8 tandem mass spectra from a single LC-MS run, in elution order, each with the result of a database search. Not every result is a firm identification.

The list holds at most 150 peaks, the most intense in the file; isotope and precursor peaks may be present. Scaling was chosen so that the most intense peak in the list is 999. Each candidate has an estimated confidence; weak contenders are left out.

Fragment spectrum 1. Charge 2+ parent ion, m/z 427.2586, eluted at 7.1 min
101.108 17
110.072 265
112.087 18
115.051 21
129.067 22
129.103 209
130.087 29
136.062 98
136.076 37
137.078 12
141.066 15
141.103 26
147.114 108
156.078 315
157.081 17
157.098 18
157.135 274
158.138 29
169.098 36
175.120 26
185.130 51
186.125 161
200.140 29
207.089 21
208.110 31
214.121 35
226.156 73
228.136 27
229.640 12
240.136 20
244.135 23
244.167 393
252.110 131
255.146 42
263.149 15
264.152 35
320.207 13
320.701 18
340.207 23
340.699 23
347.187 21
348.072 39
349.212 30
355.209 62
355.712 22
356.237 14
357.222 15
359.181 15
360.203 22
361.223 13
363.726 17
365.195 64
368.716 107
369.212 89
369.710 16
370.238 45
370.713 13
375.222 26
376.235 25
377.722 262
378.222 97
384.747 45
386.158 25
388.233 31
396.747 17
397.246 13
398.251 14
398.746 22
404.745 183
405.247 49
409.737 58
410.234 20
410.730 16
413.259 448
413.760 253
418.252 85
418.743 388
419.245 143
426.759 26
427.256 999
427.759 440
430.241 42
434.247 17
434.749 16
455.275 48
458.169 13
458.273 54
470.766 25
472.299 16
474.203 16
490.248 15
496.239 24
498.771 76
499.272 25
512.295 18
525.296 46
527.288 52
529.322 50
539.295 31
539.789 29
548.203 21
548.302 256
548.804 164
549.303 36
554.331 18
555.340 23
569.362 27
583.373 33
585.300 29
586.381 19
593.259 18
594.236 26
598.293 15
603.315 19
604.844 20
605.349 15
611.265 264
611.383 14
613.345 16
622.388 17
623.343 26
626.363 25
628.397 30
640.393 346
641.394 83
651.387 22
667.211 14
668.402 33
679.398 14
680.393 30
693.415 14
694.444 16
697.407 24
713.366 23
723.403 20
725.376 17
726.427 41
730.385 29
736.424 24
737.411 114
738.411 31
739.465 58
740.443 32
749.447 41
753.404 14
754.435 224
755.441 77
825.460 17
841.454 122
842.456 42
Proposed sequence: not identified

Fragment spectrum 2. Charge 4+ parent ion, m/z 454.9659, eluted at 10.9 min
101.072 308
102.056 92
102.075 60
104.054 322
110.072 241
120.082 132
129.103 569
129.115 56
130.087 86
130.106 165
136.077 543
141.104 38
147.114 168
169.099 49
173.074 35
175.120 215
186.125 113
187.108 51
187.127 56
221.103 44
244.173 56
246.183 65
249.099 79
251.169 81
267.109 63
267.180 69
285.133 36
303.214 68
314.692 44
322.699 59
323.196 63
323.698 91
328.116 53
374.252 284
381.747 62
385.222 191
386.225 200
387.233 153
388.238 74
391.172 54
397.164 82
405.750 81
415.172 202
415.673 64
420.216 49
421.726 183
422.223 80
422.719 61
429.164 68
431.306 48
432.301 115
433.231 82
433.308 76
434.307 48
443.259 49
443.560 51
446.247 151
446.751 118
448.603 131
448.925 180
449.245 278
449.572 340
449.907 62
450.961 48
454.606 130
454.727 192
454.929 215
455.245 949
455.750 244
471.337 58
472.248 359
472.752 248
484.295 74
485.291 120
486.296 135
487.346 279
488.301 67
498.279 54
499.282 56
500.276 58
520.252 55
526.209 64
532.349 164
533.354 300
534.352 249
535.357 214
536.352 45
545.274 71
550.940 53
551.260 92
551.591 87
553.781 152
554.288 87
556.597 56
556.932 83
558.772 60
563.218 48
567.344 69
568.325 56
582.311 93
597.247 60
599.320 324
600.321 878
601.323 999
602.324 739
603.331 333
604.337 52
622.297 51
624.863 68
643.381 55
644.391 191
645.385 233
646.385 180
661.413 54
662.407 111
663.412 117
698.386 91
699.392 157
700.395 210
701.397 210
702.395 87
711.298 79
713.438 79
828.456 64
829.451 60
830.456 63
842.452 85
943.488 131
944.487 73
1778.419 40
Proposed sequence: MQHEANYTD(-h2o)EELAKR (very weak, 35%); else MQHEANYTDE(-h2o)ELAKR (very weak, 25%); else MQHEANYTDEE(-h2o)LAKR (very weak, 25%)
Too few site-determining ions to place the modification firmly.
Protein match: Formate--tetrahydrofolate ligase (fhs, A0A8S0VVP6) | Position in protein: 156-170
Annotation, assuming the first: immonium Q 101.072 | immonium E 102.056 | immonium Q isotope 102.075 | immonium M 104.054 | immonium H 110.072 | immonium R 129.115 | immonium Y 136.077 | y1 175.120 | y4++ 244.173 | y2 303.214 | internal-TD(-h2o)E 328.116 | y3 374.252 | b3 397.164 | y7++ 421.726 | b7-NH3++ 429.164 | y8++ 472.248 | y8++ isotope 472.752 | y4 487.346 | b4 526.209 | y9-NH3++ 545.274 | y9++ 553.781 | y9++ isotope 554.288 | b5 597.247 | b6 711.298 | y7 842.452 | y8 943.488 | y8 isotope 944.487

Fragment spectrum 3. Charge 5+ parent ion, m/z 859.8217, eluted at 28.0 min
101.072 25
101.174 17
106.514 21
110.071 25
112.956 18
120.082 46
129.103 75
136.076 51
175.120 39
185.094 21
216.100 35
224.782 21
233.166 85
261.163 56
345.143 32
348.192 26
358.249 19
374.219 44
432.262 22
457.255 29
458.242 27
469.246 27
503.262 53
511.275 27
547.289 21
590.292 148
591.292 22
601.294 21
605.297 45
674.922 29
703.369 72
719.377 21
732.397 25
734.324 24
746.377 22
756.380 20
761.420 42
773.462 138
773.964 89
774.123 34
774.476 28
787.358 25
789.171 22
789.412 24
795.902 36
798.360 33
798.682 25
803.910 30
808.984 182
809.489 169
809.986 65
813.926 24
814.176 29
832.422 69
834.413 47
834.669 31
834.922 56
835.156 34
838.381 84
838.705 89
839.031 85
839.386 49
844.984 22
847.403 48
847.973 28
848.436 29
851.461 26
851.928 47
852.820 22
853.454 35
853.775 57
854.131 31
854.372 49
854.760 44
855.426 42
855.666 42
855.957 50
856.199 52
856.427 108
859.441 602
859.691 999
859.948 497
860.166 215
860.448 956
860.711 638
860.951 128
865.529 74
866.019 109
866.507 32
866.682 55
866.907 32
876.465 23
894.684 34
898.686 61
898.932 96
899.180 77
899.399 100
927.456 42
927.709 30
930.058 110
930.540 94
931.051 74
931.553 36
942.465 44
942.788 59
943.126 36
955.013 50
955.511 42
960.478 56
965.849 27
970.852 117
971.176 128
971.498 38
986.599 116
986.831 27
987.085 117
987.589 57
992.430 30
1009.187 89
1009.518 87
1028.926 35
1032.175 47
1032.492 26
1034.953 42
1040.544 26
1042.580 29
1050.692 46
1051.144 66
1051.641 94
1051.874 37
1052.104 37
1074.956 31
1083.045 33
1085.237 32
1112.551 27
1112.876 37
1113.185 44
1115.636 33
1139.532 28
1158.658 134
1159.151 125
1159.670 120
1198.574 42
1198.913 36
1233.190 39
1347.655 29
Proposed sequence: GASLGTHFSEVNENFKPYGVAEHRHTPEIEQELSEAAGR picked at isotope +1 (weak, 45%); else GASLGTHFSEVN(deam)ENFKPYGVAEHRHTPEIEQELSEAAGR (very weak, 10%); else GASLGTHFSEVNEN(deam)FKPYGVAEHRHTPEIEQELSEAAGR (very weak, 5%)
Either deamidation, or the instrument picked a heavier isotope.
Annotation, assuming the first: a2 101.072 | immonium H 110.071 | immonium F 120.082 | immonium Y 136.076 | y1 175.120 | b3 216.100 | y4 374.219 | b6-H2O 469.246 | y5 503.262 | y6 590.292 | y6 isotope 591.292 | y7 703.369 | y14-H2O++ 756.380 | b15-NH3++ 787.358 | y8 832.422 | y9-H2O 942.465 | y9 960.478 | y17-H2O++ 971.498 | y27+++ 1032.175

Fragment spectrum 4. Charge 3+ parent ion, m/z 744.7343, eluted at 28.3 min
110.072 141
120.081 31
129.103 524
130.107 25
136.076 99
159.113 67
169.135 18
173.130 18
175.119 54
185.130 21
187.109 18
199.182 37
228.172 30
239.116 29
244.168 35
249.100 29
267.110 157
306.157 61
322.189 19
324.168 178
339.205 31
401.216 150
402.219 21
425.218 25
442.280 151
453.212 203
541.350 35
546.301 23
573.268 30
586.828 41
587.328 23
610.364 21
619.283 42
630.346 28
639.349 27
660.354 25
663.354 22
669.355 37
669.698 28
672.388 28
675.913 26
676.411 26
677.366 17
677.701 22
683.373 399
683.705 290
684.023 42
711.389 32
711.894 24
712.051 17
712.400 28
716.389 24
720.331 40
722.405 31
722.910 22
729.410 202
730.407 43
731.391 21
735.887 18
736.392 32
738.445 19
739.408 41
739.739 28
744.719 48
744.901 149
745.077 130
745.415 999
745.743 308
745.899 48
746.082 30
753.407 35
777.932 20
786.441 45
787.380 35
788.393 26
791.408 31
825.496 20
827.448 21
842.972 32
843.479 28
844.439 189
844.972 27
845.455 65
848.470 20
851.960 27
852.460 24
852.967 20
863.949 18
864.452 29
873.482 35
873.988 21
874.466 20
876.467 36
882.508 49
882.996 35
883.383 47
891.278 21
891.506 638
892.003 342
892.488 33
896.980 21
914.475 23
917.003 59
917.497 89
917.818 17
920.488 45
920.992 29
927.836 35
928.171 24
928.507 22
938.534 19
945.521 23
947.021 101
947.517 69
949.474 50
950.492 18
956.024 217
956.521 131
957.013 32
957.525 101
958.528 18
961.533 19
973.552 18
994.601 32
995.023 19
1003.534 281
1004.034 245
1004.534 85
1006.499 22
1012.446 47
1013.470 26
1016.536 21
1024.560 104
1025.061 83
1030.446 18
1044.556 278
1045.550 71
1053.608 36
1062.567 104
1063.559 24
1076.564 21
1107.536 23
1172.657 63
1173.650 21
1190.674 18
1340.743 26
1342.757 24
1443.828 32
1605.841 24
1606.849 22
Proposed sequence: no peptide assigned

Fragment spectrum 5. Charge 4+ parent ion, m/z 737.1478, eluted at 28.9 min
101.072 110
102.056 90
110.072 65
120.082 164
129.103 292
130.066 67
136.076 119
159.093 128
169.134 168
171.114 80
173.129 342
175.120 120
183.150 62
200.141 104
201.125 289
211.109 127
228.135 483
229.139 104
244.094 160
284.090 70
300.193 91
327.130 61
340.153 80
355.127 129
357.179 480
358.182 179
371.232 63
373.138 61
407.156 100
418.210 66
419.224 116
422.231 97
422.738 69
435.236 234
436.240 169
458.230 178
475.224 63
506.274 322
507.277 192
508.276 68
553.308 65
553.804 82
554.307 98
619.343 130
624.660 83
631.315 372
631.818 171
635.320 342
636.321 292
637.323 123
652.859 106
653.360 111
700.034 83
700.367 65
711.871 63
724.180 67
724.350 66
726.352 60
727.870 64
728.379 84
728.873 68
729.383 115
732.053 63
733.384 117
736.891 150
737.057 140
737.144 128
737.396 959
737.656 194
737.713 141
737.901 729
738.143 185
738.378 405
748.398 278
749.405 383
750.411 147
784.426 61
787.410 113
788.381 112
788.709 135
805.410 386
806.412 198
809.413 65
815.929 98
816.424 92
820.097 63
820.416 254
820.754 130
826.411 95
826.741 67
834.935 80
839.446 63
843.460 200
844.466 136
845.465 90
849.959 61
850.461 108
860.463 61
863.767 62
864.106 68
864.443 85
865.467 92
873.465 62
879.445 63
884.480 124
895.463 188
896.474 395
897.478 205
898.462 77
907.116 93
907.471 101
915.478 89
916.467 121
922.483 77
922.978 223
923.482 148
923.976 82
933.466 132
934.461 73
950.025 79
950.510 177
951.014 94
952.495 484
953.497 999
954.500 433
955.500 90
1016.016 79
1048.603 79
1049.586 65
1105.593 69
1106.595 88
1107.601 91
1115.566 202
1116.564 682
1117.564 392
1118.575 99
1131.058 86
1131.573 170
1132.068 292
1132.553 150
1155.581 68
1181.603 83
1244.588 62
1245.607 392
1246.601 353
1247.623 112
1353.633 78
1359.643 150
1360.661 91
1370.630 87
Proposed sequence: TVVAVFKGPAQ(deam)TKEALEEIQGESLANSK (weak, 45%); else TVVAVFKGPAQTKEALEEIQGESLANSK picked at isotope +1 (weak, 40%)
Either deamidation, or the instrument picked a heavier isotope.
Protein match: Uncharacterized protein (DEACI_2578, A0A8S0WPN9) | Position in protein: 4-31
Annotation, assuming the first: immonium Q 101.072 | immonium E 102.056 | immonium F 120.082 | y1-H2O 129.103 | a2 173.129 | b2 201.125 | b3 300.193 | b4 371.232 | y4 419.224 | y9-H2O++ 458.230 | y6 619.343 | b21+++ 733.384 | parent++++ 737.144 | y7 748.398 | y8-H2O 787.410 | y8-NH3 788.381 | y8 805.410 | y8 isotope 806.412 | y15++ 809.413 | y16++ 873.465 | y17-NH3++ 915.478 | y9 933.466 | b18++ 950.510 | b18++ isotope 951.014 | b22-NH3++ 1155.581

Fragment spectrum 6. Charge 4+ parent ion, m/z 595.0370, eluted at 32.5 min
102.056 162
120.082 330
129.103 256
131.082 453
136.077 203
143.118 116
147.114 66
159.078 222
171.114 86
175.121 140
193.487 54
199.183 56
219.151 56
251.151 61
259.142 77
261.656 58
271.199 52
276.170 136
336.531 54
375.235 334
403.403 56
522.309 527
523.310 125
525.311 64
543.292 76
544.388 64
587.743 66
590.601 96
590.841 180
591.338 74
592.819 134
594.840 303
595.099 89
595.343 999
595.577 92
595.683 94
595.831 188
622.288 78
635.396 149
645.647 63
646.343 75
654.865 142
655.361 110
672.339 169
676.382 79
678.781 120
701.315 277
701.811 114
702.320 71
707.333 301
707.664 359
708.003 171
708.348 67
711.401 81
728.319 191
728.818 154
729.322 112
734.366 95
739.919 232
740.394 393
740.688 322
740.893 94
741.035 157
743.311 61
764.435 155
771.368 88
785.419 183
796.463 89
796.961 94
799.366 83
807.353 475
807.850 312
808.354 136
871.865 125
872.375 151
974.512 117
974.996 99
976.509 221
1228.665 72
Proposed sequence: SAVANAEHNLELNPDELFVTR plus a calcium ion in place of two protons (+37.947 Da), site not determined (strong, 90%)
Protein match: Large ribosomal subunit protein uL22 (rplV, A0A8S0XAN2) | Position in protein: 53-73
Annotation: immonium E 102.056 | immonium F 120.082 | a2 131.082 | internal-AV-CO 143.118 | b2 159.078 | internal-AV 171.114 | y1 175.121 | y2-NH3 259.142 | y4++ 261.656 | y2 276.170 | y3 375.235 | y4 522.309 | y4 isotope 523.310 | b11++ 587.743 | y5 635.396 | y16+++ 645.647 | b13++ 701.315 | b13++ isotope 701.811 | y18+++ 707.333 | y18+++ isotope 707.664 | y18+++ 2nd isotope 708.003 | y6 764.435 | y13++ 799.366 | b15++ 807.353 | b15++ isotope 807.850 | b15++ 2nd isotope 808.354 | b16++ 871.865 | y8 976.509

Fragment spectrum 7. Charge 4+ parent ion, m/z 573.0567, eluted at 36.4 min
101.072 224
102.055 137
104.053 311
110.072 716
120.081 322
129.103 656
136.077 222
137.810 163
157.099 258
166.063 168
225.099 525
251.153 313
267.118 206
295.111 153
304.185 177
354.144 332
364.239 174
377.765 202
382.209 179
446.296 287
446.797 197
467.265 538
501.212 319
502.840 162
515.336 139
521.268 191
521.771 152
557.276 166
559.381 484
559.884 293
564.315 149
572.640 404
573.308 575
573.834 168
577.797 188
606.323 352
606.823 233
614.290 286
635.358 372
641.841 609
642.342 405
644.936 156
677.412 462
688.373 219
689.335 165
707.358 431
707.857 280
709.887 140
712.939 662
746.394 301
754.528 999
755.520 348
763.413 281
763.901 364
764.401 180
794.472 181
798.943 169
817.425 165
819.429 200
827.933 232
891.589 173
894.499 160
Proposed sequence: GIT(-h2o)VNPAQLMAGISHAAWREGK (moderate, 80%)
Annotation: immonium Q 101.072 | immonium E 102.055 | immonium M 104.053 | immonium H 110.072 | y1-H2O 129.103 | internal-VNPA 382.209 | b5 467.265 | y9++ 521.268 | y9++ isotope 521.771 | b6 564.315 | y10++ 577.797 | y11++ 606.323 | y11++ isotope 606.823 | b7 635.358 | y12++ 641.841 | y12++ isotope 642.342 | y13++ 707.358 | y13++ isotope 707.857 | y6 746.394 | b8 763.413 | y14++ 763.901 | y14++ isotope 764.401 | y7 817.425 | y15-NH3++ 819.429 | y15++ 827.933

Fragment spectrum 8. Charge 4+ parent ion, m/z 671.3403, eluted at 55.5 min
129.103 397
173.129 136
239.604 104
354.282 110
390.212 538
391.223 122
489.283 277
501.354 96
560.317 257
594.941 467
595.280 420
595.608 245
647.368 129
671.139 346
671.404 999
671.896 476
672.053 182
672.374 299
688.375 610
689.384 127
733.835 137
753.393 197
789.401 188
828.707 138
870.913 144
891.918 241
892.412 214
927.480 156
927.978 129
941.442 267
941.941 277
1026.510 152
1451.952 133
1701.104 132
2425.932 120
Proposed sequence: GMKGPENFTILEQLADVIGAAVGASR + a calcium ion in place of two protons (+37.947 Da) (site open) (weak, 40%)
Annotation: y4 390.212 | y5 489.283 | y6 560.317 | y8 688.375 | y8 isotope 689.384 | b13-NH3++ 733.835 | b16++ 891.918 | b16++ isotope 892.412 | b17++ 941.442 | b17++ isotope 941.941 | b19++ 1026.510

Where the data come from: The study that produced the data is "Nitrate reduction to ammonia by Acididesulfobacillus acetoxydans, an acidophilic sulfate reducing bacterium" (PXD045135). The sample was sourced from Acididesulfobacillus acetoxydans. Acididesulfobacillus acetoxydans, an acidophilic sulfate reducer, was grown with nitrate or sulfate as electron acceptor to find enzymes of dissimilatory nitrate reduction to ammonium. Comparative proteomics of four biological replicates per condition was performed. Experimental condition: strain: DSM 29876; material: cells; medium: anoxic basal medium with glycerol and yeast extract; time: mid-exponential phase; treatment: sulfate as electron acceptor (20 mM sulfate). Digestion protease: trypsin. Instrument: Orbitrap Exploris 480; fragmentation: HCD.